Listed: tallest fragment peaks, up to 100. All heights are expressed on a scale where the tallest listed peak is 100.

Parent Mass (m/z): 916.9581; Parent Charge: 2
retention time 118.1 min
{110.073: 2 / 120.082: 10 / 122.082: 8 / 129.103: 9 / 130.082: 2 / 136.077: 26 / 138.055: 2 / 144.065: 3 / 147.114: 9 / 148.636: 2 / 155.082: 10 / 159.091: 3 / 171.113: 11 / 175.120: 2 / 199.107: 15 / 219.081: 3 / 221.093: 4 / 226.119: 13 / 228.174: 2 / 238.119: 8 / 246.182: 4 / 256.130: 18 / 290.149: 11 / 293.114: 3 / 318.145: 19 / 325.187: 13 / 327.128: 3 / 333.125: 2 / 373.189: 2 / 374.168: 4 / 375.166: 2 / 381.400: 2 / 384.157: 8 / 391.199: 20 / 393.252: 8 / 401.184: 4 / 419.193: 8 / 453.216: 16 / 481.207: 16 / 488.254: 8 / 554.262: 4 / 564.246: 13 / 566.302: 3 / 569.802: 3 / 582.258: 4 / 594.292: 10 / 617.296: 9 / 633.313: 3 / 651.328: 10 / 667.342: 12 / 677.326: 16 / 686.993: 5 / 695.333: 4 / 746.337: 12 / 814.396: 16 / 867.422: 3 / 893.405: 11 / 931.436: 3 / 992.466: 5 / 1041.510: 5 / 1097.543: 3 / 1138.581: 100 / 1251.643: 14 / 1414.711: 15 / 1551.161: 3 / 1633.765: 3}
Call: TPGYYLPQVYEEFVK [0.99]
Mods: none | Calculated mass: 1831.9033 Da | Precursor error: -0.9 ppm | Cleavages seen: 11 of 14 | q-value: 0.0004
Matched peaks:
ion	m/z
y1	147.114
y2	246.182
y3	393.252
y5	651.328
y6	814.396
y8	1041.510
y9	1138.581
y9(2+)	569.802
y10	1251.643
y11	1414.711
b2	199.107
b3	256.130
b4	419.193
b5	582.258
b6	695.333
y1-18	129.103
y5-18	633.313
b3-18	238.119
b4-18	401.184
b5-18	564.246
b6-18	677.326
a2	171.113
a4	391.199
a5	554.262
a6	667.342
int. PG	155.082
int. GY	221.093
int. PQ	226.119
int. YE	293.114
int. PGY	318.145
int. PQV	325.187
int. GYY	384.157
int. PGYY	481.207
int. PQVY	488.254
int. PGYYL	594.292
int. PQVYE	617.296
int. PQVYEE	746.337
imm F	120.082
imm Y	136.077

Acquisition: The sample under study is from Paramecium tetraurelia. Recorded for this sample: material: whole-cell extract; time: beginning of sexual cycle (meiosis); medium: WGP medium, then starved; extract: anti-FLAG immunoprecipitate. Digestion was done with trypsin. These spectra were measured on Q Exactive.